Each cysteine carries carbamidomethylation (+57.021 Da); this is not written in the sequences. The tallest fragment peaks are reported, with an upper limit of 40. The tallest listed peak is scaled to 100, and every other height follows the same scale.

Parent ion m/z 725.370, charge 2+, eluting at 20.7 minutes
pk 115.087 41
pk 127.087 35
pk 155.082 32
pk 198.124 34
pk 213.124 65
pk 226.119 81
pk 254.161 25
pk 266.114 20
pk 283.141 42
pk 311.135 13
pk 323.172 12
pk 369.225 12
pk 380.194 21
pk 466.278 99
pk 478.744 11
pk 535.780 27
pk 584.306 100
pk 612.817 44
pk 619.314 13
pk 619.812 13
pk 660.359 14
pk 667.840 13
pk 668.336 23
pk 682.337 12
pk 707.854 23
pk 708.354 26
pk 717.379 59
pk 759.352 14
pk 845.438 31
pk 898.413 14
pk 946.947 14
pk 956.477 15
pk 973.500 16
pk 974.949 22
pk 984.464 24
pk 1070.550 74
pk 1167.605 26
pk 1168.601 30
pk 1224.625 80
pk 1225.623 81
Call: no confident match

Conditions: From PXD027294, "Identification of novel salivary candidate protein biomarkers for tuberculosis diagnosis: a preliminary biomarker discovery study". The sample analysed here came from Homo sapiens. Salivary proteins methanol/chloroform precipitated, FASP trypsin digestion, C18 desalting; nanoLC C18 (60 min 6-40% acetonitrile gradient) on Q Exactive Orbitrap, top-10 data-dependent acquisition, positive mode. Sample conditions: material: saliva. Digestion of the proteins employed trypsin. The instrument in this experiment was Q Exactive; ions were fragmented by HCD.